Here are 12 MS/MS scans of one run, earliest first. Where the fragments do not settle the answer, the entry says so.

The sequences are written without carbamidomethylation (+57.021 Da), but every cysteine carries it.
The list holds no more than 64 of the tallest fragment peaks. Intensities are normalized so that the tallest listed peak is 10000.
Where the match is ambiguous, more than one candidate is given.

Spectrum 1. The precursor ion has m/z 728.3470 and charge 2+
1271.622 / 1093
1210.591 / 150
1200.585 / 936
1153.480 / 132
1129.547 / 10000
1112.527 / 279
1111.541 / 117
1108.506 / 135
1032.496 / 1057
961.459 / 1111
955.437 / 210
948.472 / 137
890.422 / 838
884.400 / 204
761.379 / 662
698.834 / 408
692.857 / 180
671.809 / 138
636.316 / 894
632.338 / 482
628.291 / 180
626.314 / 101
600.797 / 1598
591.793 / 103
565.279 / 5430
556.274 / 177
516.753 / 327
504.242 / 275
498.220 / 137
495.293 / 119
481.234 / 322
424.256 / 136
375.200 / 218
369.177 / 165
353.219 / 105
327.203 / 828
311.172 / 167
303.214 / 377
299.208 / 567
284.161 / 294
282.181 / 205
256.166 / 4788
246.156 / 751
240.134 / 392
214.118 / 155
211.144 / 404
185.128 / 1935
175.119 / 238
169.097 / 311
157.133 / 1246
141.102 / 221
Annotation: 175.12 y1+ +R, 303.21 y2+ +K, 948.47 y8+, 1108.51 y9+ +C, 628.29 y10++ +F, 671.81 y11++ +S, 1153.48 b10+
Best hit: ISFCADDKTDKR (high, 90%)
Theoretical neutral mass: 1454.6824 Da; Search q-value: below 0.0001
Likely co-fragmented peptide: ALAAPAAEEKEEAR, charge 2, m/z 728.37; its peaks: 185.13 b2+, 246.16 y2+, 256.17 b3+, 327.20 b4+, 375.20 y3+, 424.26 b5+, 495.29 b6+, 504.24 y4+, 632.34 y5+, 761.38 y6+, 890.42 y7+, 961.46 y8+, 1032.50 y9+, 1129.55 y10+, 1200.59 y11+, 1210.59 b12+, 1271.62 y12+

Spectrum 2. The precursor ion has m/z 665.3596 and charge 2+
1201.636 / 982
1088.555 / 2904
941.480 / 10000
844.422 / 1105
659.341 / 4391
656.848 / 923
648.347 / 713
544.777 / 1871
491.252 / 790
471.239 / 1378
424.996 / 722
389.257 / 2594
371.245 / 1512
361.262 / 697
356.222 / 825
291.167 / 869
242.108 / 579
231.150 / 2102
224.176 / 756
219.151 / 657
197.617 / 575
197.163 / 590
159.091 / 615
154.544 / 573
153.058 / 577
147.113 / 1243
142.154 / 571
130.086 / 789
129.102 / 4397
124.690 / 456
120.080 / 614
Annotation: 147.11 y1+ +K, 291.17 y3+ +SG, 491.25 y5+ +AE, 659.34 y7+ +PA, 844.42 y9+ +GQ, 941.48 y10+ +P, 471.24 y10++, 1088.56 y11+ +F, 544.78 y11++, 1201.64 y12+ +L, 389.26 b3+ +KLF, 129.10 y1-H2O+, 130.09 y1-NH3+, 224.18 b2-H2O+, 371.25 b3-H2O+, 361.26 a3+, 656.85 precursor-NH3++, 120.08 Imm-F
Best hit: KLFPGQPAAESGK (very high, 99%)
Theoretical neutral mass: 1328.7089 Da; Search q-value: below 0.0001

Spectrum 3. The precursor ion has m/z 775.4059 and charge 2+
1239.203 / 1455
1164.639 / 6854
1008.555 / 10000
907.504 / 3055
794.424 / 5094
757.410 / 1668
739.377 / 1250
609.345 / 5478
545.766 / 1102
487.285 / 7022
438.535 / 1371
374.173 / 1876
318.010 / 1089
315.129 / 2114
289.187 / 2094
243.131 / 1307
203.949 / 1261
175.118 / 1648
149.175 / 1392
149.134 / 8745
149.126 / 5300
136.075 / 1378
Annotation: 175.12 y1+ +R, 609.35 y5+, 794.42 y7+ +GQ, 907.50 y8+ +L, 1008.56 y9+ +T, 1164.64 y11+ +GV, 315.13 b4+
Best hit: AGGEAGVTLGQPHLSR (high, 90%)
Theoretical neutral mass: 1548.8009 Da; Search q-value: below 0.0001

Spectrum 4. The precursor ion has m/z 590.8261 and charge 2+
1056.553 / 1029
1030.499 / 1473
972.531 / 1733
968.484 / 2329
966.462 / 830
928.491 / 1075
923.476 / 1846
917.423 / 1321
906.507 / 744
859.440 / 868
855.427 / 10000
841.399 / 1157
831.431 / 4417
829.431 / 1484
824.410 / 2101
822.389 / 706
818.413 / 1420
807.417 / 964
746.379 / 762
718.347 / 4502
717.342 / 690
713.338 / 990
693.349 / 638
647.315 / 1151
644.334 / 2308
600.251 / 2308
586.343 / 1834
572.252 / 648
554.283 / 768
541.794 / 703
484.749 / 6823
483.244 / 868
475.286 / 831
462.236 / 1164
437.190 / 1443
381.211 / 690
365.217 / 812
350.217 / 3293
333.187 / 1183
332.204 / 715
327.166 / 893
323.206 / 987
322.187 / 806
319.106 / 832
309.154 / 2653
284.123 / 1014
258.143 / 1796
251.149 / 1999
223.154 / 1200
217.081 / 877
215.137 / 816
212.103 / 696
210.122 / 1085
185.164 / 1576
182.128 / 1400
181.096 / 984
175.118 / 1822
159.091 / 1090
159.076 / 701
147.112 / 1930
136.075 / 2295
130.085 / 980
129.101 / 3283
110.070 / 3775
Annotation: 147.11 y1+ +K, 462.24 y3+ +WE, 647.32 y5+ +GQ, 718.35 y6+ +A, 831.43 y7+ +L, 968.48 y8+ +H, 484.75 y8++, 350.22 b3+ +VIH, 129.10 y1-H2O+, 130.09 y1-NH3+, 258.14 y2-H2O+, 332.20 b3-H2O+, 185.16 a2+, 322.19 internal HLA, 110.07 Imm-H, 159.09 Imm-W
Best hit: VIHLAGQWEK (very high, 99%)
Theoretical neutral mass: 1179.6400 Da; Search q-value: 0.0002
Likely co-fragmented peptide: HGNQYIQVNEPWKR, charge 3, m/z 590.30; its peaks: 175.12 y1+, 437.19 b4+, 586.34 y4+, 600.25 b5+, 829.43 y6+, 928.49 y7+, 1056.55 y8+

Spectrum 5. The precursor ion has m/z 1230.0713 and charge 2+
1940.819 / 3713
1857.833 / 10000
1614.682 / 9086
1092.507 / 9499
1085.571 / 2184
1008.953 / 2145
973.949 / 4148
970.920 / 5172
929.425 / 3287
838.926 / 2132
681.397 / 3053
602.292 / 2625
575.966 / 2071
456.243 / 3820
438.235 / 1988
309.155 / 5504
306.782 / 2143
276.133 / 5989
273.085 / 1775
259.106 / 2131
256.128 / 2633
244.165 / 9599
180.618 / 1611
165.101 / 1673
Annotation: 244.17 y2+ +PK, 456.24 y4+ +PD, 681.40 y6+ +PK, 1857.83 y17+, 929.43 y17++, 1092.51 y21++, 276.13 b2+ +FQ, 602.29 b6+, 438.24 y4-H2O+, 259.11 b2-NH3+, 256.13 internal PAS
Best hit: FQPASAPAEDCISSSTEPKPDPK (low, 60%); alternatively none of these (low, 40%)

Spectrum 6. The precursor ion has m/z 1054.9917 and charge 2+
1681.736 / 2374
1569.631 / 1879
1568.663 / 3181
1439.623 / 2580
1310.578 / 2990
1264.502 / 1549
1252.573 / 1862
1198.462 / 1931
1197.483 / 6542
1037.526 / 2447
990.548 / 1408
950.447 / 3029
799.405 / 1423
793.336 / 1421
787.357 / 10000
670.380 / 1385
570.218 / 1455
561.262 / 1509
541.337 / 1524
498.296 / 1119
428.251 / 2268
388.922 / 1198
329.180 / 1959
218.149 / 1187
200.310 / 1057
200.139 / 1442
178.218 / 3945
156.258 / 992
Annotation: 218.15 y2+ +AK, 561.26 y5+ +NND, 787.36 y7+ +PE, 1197.48 y10+ +SCY, 1310.58 y11+ +I, 1439.62 y12+ +E, 1568.66 y13+ +E, 1681.74 y14+ +L, 200.14 b2+ +AK, 329.18 b3+ +E, 428.25 b4+ +V, 541.34 b5+ +L, 670.38 b6+ +E, 799.41 b7+ +E, 570.22 internal PENND
Best hit: AKEVLEEISCYPENNDAK (very high, 99%)
Theoretical neutral mass: 2107.9732 Da; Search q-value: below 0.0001

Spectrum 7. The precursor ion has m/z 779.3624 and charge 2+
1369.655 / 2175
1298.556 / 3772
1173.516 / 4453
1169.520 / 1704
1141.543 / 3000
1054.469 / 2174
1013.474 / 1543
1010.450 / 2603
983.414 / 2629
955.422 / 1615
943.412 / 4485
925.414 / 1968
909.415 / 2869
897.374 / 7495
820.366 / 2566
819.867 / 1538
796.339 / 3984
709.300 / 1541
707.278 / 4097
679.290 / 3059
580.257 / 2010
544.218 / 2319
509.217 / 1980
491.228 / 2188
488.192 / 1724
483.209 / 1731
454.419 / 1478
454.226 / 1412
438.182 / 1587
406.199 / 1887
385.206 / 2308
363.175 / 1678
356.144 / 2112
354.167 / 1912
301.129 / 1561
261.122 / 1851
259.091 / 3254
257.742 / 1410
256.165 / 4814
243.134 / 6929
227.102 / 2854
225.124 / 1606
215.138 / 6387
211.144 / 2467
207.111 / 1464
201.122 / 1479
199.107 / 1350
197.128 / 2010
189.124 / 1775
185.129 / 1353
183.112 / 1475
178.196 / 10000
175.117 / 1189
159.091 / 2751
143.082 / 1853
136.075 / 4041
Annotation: 354.17 y3+ +YAT, 491.23 y4+ +H, 897.37 y8+, 1010.45 y9+ +L, 1173.52 y10+ +Y, 143.08 b2+ +AA, 256.17 b3+ +L, 385.21 b4+ +E, 406.20 internal LEY, 136.08 Imm-Y
Best hit: AALEYLGSFDHYAT (very high, 99%)
Theoretical neutral mass: 1556.7147 Da; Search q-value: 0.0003

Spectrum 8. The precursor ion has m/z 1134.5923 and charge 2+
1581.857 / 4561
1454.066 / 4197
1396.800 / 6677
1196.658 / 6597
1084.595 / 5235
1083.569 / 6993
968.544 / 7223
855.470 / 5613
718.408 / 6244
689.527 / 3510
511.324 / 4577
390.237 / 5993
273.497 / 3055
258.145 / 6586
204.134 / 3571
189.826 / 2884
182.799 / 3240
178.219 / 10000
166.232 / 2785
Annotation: 204.13 y2+ +GK, 390.24 y4+ +SV, 718.41 y8+, 855.47 y9+ +H, 968.54 y10+ +L, 1083.57 y11+ +D, 1196.66 y12+ +L, 1396.80 y14+ +SI, 1581.86 y17+ +GGA, 258.15 b3+ +GLS
Best hit: GLSLGGSDGGASILDLHSGALSVGK (high, 90%)
Theoretical neutral mass: 2267.1757 Da; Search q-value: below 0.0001

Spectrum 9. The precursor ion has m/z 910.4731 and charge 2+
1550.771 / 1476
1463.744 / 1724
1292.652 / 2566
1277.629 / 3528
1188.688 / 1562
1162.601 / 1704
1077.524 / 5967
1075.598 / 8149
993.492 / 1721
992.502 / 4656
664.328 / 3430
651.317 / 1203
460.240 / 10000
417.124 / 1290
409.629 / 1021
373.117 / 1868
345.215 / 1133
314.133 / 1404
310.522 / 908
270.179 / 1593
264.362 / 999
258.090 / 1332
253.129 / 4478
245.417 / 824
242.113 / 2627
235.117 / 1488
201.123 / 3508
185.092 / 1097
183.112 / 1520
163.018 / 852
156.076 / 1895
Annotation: 460.24 y4+, 664.33 y6+ +GF, 992.50 y9+ +SLQ, 1162.60 y11+ +GI, 1277.63 y12+ +D, 1463.74 y14+ +SV, 1550.77 y15+ +S, 270.18 b3+ +GVI, 314.13 internal PSE
Best hit: GVISSVDGISLQGFPSEK (high, 90%)
Theoretical neutral mass: 1818.9363 Da; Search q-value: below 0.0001

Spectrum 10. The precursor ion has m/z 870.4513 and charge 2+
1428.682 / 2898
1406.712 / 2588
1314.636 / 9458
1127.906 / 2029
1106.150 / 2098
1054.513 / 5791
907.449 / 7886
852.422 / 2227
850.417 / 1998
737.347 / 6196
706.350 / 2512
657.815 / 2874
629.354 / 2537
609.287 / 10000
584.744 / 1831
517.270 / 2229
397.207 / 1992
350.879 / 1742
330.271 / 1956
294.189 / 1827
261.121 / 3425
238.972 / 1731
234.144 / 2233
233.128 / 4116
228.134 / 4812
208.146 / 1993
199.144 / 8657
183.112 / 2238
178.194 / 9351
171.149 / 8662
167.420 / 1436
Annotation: 234.14 y2+ +SK, 397.21 y3+ +Y, 609.29 y5+ +PD, 737.35 y7+ +GA, 907.45 y9+ +GL, 1054.51 y10+ +F, 1314.64 y12+ +PY, 657.82 y12++, 1428.68 y13+ +N, 199.14 b2+ +VV, 171.15 a2+, 228.13 internal IN, 233.13 internal PY-CO, 261.12 internal PY
Best hit: VVINPYFGLGAPDYSK (very high, 99%)
Theoretical neutral mass: 1738.8930 Da; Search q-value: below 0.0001

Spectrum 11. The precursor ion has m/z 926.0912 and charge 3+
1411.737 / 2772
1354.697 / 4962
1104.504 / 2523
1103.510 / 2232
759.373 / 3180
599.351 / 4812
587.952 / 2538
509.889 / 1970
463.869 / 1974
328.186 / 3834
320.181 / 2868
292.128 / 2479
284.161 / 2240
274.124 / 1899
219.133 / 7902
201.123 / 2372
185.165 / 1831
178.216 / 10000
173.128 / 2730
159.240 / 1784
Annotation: 219.13 y2+ +SL, 320.18 y3+ +T, 759.37 b7+, 1103.51 b11+, 201.12 y2-H2O+, 274.12 internal AMA, 1104.50 b11+ 13C
Best hit: DKEAMALDGTAYQGSSSTCILQETSL (low, 60%); alternatively none of these (low, 40%)

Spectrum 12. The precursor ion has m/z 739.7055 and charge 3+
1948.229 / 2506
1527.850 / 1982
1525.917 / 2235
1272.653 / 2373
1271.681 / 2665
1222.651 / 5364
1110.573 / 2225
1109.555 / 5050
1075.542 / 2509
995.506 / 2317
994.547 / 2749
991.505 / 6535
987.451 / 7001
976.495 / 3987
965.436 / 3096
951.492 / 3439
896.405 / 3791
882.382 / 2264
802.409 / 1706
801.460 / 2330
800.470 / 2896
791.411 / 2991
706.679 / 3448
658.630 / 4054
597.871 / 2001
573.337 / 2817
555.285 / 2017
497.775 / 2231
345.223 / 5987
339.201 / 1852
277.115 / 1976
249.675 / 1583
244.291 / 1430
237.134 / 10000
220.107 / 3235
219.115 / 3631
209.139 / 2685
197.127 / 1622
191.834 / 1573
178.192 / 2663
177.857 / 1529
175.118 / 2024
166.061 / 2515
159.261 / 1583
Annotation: 175.12 y1+ +R, 345.22 y3+ +GL, 573.34 y5+ +LD, 800.47 y7+ +NI, 994.55 y9+ +GH, 497.78 y9++, 1109.56 y10+ +D, 555.29 y10++, 1222.65 y11+ +L, 706.68 y19+++, 237.13 b2+ +VH, 882.38 b8+, 209.14 a2+
Best hit: VHNGMDDLILDGHNILDGLR (high, 90%)
Theoretical neutral mass: 2216.1008 Da; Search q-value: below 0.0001

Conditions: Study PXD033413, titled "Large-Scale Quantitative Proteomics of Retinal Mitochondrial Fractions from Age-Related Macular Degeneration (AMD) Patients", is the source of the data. Sample: Homo sapiens. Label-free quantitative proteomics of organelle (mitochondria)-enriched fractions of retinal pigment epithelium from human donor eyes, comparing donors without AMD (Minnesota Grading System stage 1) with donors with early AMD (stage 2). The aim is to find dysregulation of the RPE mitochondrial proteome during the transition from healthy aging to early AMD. Recorded for this sample: material: retinal pigment epithelium, organelle-enriched fraction; clinical group: no AMD (Minnesota Grading System stage 1). Proteolytic enzyme: trypsin. Which instrument? Orbitrap Fusion Lumos.